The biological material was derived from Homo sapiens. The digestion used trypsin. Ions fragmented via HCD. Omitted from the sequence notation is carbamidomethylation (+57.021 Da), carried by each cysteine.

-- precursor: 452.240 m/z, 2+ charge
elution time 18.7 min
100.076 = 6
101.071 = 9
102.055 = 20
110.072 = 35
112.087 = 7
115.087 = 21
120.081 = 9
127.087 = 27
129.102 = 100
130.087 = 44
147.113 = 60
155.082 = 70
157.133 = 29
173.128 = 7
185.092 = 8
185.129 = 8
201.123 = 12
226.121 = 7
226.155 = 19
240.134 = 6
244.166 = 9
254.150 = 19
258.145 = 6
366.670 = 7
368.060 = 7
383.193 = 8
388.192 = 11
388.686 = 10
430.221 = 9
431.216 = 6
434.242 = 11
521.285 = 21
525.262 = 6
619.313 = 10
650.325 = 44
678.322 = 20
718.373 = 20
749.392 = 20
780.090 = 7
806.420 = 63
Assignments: 147.113 y1 +K, 521.285 y4 +SMR, 650.325 y5 +E, 749.392 y6 +V, 806.420 y7 +G, 155.082 b2 +PG, 254.150 b3 +V, 383.193 b4 +E, 129.102 y1-H2O, 130.087 y1-NH3, 127.087 a2, 226.155 a3, 102.055 imm. E, 112.087 imm. R-NH3
Ranked matches:
  PGVESMRK (almost certain, 99%)
Chemical formula: C37H66N12O12S
Theoretical neutral mass: 902.4644 Da
Intensity explained: 64%
Organism: Homo sapiens
Residues whose order the peaks leave open: S5-R7